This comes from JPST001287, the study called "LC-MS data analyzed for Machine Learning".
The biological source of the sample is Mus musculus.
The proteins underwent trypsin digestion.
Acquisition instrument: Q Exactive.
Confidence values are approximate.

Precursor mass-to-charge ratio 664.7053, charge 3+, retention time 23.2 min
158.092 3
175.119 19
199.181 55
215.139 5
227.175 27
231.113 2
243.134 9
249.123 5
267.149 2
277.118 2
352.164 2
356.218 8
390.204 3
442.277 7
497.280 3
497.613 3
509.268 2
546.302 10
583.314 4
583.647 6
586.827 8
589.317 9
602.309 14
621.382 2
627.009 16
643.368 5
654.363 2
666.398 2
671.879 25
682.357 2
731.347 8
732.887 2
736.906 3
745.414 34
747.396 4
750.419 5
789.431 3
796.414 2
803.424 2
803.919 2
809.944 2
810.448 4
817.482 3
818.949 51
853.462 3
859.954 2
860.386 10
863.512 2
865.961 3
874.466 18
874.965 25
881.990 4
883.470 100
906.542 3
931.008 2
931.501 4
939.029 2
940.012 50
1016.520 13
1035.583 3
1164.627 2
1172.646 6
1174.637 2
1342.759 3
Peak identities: 158.092 y1-NH3; 175.119 y1; 199.181 a2; 215.139 internal-LE-CO; 227.175 b2; 243.134 internal-LE; 249.123 internal-EF-CO; 277.118 internal-EF; 352.164 internal-FFG; 356.218 b3; 390.204 internal-LEF; 442.277 y4; 546.302 y13+++; 586.827 y9++; 589.317 y14+++; 602.309 y5; 627.009 y15+++; 643.368 y10++; 671.879 y11++; 731.347 y6; 736.906 y12-NH3++; 745.414 y12++; 809.944 y13-H2O++; 810.448 y13-H2O++ M+1; 818.949 y13++; 860.386 y7; 874.466 y14-H2O++; 874.965 y14-H2O++ M+1; 883.470 y14++; 931.008 y15-H2O++; 931.501 y15-NH3++; 940.012 y15++; 1016.520 y8; 1172.646 y9; 1342.759 y11
Proposed peptides: {"ILEFFGLK(me2)K(me2)EEC(cam)PAVR": "good"}
Modifications: dimethylation on K8, dimethylation on K9 and carbamidomethylation on C12
Calculated mass: 1991.0914 Da
Mass error: +1.3 ppm
Share of listed intensity explained: 88%
Bonds covered: 13 of 15
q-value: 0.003
Taxon: Mus musculus
Observed mass: 1991.094 Da